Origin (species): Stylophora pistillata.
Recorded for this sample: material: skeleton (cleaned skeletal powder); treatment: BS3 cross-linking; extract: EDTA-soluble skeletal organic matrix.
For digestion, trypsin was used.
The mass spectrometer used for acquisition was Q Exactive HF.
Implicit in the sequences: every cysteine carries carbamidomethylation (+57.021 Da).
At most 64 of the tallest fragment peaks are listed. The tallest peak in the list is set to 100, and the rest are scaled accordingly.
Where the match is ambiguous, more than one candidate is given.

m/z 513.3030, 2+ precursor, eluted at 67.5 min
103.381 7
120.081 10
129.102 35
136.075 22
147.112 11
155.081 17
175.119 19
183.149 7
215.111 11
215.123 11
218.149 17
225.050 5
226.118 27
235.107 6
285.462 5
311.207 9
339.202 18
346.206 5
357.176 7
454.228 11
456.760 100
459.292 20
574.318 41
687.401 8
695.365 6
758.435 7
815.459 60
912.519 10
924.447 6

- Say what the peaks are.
  y1 147.112 | y2 218.149 | y3 346.206 | y4 459.292 | y5 574.318 | y6 687.401 | y7 758.435 | y8 815.459 | y9 912.519 | y9++ 456.760 | b4 339.202 | y1-H2O 129.102 | a2 183.149 | a4 311.207 | internal-PG 155.081 | internal-PGA 226.118 | internal-DLQ 357.176 | internal-PGAID 454.228

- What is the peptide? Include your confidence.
  IPGAIDLQAK
Certainty: secure